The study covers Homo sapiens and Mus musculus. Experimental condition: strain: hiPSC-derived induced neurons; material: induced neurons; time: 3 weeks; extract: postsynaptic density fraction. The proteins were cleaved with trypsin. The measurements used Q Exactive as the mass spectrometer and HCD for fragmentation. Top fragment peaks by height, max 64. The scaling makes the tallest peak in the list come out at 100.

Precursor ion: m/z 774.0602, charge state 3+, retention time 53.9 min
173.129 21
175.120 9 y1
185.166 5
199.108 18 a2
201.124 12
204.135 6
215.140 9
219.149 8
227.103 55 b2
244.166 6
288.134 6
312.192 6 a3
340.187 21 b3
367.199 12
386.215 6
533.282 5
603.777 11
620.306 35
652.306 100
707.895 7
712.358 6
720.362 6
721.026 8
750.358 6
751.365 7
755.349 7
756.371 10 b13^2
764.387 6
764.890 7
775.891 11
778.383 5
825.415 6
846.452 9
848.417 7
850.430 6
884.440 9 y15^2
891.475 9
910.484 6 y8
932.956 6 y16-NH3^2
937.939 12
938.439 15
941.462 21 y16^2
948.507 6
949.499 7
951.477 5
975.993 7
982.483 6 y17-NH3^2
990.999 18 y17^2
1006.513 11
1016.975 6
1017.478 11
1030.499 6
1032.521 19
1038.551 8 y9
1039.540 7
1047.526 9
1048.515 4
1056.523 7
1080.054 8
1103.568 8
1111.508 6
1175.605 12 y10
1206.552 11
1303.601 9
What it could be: {"(+26.02)-EAIVNSC(+57.02)VFVHQTLHQANAR": "possible, 40%", "something else": "possible, 60%"}